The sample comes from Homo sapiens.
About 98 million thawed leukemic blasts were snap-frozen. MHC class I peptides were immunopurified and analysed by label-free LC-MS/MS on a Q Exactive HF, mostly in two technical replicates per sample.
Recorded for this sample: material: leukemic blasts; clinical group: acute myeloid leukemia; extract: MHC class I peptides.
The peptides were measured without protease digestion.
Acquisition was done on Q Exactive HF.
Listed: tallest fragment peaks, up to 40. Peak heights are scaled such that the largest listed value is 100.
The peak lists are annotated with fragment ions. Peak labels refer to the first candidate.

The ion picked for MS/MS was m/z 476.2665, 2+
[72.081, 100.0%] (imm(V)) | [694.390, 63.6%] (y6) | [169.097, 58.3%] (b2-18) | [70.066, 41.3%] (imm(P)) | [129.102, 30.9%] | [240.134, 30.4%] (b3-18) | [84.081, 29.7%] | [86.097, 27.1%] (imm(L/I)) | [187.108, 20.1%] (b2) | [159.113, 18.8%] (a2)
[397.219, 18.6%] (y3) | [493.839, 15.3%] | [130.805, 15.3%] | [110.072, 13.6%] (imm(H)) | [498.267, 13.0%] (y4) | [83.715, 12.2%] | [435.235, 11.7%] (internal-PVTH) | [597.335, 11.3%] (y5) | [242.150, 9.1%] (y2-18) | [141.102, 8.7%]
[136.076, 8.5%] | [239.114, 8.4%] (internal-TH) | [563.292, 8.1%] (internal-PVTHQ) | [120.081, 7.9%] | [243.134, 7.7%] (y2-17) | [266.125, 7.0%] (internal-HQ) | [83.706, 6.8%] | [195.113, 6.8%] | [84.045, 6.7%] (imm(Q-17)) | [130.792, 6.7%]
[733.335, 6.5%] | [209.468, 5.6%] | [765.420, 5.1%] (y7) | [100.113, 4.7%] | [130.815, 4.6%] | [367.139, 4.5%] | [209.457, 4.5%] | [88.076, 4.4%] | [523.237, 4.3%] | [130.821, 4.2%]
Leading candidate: VSAPVTHQL
Certainty: 99%
Modifications: none | Molecular formula: C42H70N12O13 | Precursor mass error: -0.1 ppm | Intensity explained: 71% | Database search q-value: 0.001 | Protein match: Centrosome and spindle pole-associated protein 1 (CSPP1, Q1MSJ5) | Species: Homo sapiens | Precursor neutral mass: 950.518 Da | Stretches of unproven order: V1-S2, H7-L9